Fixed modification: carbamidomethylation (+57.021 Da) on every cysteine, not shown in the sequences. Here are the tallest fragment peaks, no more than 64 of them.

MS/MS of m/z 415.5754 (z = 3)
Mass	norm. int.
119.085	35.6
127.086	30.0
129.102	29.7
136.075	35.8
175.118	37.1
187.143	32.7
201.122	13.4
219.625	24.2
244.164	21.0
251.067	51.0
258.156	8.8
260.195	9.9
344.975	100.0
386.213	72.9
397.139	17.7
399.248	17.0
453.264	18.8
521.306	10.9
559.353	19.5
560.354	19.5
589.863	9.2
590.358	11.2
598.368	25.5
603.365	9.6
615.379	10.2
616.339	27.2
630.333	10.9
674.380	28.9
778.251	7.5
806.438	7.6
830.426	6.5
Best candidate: TRQPFQQVIK (prob. 99%)
Molecular formula: C56H93N17O15
Error: +0.5 ppm
Matched intensity: 22%
Protein: Chaperone protein DnaK (dnaK, A0QQC8)
Protein's organism: Mycolicibacterium smegmatis
Labelled peaks:
260.195: y2
244.164: y4^2
615.379: y5
258.156: b2
386.213: b3
630.333: b5
129.102: y1-H2O

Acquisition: Species sampled: Mycolicibacterium smegmatis. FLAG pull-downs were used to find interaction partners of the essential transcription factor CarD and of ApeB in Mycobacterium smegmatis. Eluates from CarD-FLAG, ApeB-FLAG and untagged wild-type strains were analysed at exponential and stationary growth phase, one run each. Sample conditions: material: cells; genotype: CarD-FLAG; treatment: anhydrotetracycline induction; dose: 1 ng/mL anhydrotetracycline; time: stationary phase (24 h); medium: Middlebrook 7H9 with 0.2% glycerol and 0.05% Tween 80; extract: anti-FLAG immunoprecipitation eluate. The protein sample was treated with trypsin for digestion. MS2 spectra: HCD, acquired on Orbitrap Fusion Lumos.